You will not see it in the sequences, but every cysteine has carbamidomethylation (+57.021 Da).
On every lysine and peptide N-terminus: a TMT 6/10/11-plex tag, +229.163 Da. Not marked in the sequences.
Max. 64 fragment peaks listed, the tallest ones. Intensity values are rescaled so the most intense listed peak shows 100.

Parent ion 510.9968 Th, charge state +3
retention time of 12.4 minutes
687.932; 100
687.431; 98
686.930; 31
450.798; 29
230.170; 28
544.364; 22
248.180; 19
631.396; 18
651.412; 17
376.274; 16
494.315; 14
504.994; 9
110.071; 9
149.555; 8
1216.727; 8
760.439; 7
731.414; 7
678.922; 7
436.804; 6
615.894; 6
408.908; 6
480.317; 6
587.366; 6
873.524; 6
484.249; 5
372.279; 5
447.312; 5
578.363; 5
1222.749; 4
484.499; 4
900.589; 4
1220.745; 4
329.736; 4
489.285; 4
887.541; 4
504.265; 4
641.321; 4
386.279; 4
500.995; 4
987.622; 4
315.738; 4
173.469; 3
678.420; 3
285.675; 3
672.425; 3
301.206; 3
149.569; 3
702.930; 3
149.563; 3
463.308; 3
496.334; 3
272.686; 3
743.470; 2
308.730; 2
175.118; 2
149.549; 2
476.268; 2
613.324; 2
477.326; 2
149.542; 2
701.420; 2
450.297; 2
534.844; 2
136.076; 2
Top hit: AKLESPAK - firm
Molecular formula: C61[13C]12H126N13[15N]3O18 | Share of listed intensity explained: 30% | Protein match: Uncharacterized protein (CTHT_0052600, G0SDQ3) | Location: 612-619 | Organism: Chaetomium thermophilum
Peak labels:
* 230.17 = tag ion
* 272.69 = y3++
* 301.21 = b1
* 329.74 = b2++
* 376.27 = y1
* 386.28 = b3++
* 447.31 = y2
* 450.80 = b4++
* 494.32 = b5++
* 504.99 = precursor-H2O+++
* 544.36 = y3
* 578.36 = b7++
* 615.89 = y7++
* 631.40 = y4
* 760.44 = y5
* 873.52 = y6
* 900.59 = b4
* 987.62 = b5

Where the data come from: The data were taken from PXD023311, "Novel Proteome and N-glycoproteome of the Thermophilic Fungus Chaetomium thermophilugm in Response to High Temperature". Organism of origin: Thermochaetoides thermophila. The protease here was trypsin. Mass spectrometer: Q Exactive Plus. Fragmentation method: HCD.